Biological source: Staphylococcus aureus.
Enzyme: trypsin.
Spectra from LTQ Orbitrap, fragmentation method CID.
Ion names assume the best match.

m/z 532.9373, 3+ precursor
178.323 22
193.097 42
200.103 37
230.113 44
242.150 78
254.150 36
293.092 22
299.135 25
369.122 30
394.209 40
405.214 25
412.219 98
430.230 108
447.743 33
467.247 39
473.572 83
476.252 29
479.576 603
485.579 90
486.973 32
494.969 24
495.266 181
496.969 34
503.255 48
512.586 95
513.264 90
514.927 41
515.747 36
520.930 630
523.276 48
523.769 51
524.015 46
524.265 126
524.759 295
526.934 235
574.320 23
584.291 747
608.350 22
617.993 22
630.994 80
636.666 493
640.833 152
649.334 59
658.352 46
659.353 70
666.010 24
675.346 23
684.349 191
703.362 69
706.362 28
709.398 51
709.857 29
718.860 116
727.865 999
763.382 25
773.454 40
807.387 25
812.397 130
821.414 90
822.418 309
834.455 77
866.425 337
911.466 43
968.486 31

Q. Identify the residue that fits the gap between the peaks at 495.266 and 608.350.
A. For a gap of 113.084, the match is leucine or isoleucine (L/I), with residue mass 113.084.

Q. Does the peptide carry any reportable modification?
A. None to report.

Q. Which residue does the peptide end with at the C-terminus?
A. K, lysine.

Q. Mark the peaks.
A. 230.113 is b3, 299.135 is b4-18, 412.219 is b5-18, 430.230 is b5, 447.743 is y8(2+), 485.579 is y14(3+), 495.266 is y4, 513.264 is b6-18, 524.759 is y10-18(2+), 526.934 is precursor-18(3+), 584.291 is y11(2+), 608.350 is y5, 640.833 is y12(2+), 675.346 is y13-18(2+), 684.349 is y13(2+), 709.398 is y6, 718.860 is y14-18(2+), 727.865 is y14(2+), 763.382 is y15(2+)

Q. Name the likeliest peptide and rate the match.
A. AASSLTGDNATIPNHK
Conf.: 0.99